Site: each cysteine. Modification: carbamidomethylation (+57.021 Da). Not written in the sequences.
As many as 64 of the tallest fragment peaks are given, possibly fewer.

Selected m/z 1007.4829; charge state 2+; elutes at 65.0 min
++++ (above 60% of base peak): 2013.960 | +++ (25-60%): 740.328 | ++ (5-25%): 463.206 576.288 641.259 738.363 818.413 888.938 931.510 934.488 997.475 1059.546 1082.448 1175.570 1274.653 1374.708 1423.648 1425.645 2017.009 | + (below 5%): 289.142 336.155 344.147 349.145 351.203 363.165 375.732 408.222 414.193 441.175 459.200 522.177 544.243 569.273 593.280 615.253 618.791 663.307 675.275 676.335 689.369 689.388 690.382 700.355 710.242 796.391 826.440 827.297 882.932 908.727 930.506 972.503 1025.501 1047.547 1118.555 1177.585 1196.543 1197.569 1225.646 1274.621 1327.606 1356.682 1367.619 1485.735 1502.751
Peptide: YYGGAEVVDEIELLCQR
Match confidence: almost certain
Calculated monoisotopic mass: 2012.9513 Da
Precursor error: -0.0 ppm
Bonds covered: 10 of 16
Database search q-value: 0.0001
Protein match: Serine hydroxymethyltransferase, mitochondrial (SHMT2, P34897)
Residues: 105-121
Species: Homo sapiens
Annotated peaks: int(VDE) at 344.147, b4 at 441.175, y3 at 463.206, y4 at 576.288, b6 at 641.259, y5 at 689.369, b7 at 740.328, y6 at 818.413, y7 at 931.510, y9 at 1175.570, b11 at 1196.543, y10 at 1274.653, y11-NH3 at 1356.682, y12-NH3 at 1485.735, y12 at 1502.751, precursor at 2013.960

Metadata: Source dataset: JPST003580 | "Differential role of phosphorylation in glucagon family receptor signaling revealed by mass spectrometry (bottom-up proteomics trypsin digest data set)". This sample is of Homo sapiens origin. Sample conditions: strain: FreeStyle 293-F; material: cells; treatment: vehicle (DMSO); time: 10 min. Digestion was done with trypsin.